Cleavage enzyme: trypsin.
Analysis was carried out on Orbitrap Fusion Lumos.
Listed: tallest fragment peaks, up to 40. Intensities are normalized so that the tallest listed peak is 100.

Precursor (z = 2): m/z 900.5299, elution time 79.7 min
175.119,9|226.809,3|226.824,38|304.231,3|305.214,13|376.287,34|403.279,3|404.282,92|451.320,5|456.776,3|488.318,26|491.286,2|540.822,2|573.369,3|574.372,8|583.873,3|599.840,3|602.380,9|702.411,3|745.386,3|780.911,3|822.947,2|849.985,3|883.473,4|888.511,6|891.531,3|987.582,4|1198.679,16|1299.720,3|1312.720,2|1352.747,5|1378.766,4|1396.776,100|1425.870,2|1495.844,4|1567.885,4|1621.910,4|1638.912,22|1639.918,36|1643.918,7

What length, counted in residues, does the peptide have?
It contains 14 residues.

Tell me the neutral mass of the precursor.
The value is 1799.045 Da, the product of (m/z − 1.00728) and 2.

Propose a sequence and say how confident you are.
[TMTpro]-VPTPNVSVVDLTVR, probability 0.99

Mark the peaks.
mz,ion
175.119,y1
305.214,cleaved tag
376.287,a1
404.282,b1
488.318,y4
599.840,y11^2+
602.380,b3
702.411,y6
888.511,y8
891.531,precursor-18^2+
987.582,y9
1198.679,y11
1299.720,y12
1378.766,y13-18
1396.776,y13